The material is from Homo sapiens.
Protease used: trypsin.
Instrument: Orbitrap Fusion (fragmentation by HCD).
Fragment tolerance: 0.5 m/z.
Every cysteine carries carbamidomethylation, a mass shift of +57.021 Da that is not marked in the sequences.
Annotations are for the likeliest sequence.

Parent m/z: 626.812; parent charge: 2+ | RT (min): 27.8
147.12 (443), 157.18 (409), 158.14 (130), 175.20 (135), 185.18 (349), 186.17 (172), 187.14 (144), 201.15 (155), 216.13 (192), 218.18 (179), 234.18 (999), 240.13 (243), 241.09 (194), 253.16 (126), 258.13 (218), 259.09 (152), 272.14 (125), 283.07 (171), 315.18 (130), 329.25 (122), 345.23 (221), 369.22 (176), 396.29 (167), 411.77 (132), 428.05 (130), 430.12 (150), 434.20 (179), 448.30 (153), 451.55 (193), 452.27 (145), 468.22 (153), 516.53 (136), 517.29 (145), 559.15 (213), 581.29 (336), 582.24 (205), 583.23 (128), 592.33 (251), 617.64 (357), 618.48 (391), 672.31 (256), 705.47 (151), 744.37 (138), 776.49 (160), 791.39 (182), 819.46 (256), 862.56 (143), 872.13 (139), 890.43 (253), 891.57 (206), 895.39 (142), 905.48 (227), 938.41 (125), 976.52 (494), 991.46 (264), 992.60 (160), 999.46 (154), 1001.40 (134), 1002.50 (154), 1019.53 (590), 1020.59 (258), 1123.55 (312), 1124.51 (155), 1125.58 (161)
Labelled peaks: y1 (147.12) | y2 (234.18) | y4 (434.20) | y5 (581.29) | y8 (938.41) | b3 (315.18) | b4 (430.12) | b5 (559.15) | b6 (672.31) | b7 (819.46) | b8 (890.43) | b9 (1019.53) | y2-H2O (216.13) | y3-H2O (345.23) | b9-H2O (1001.40) | b9-NH3 (1002.50) | a7 (791.39) | a9 (991.46) | p-H2O 2+ (617.64) | b9 M+1 (1020.59)
Peptide: ASRDEIFAQ(+0.98)SK, 0.98
Molecular formula: C53H85N15O20
Calculated mass: 1251.6095 Da
Explained intensity: 41%
Backbone bonds with an ion: 8 of 10
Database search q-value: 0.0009
Source protein: Myosin-10 (MYH10, P35580)
Position in protein: 1666-1676
Species: Homo sapiens
Neutral mass: 1251.609 Da
Stretches of unproven order: A1-R3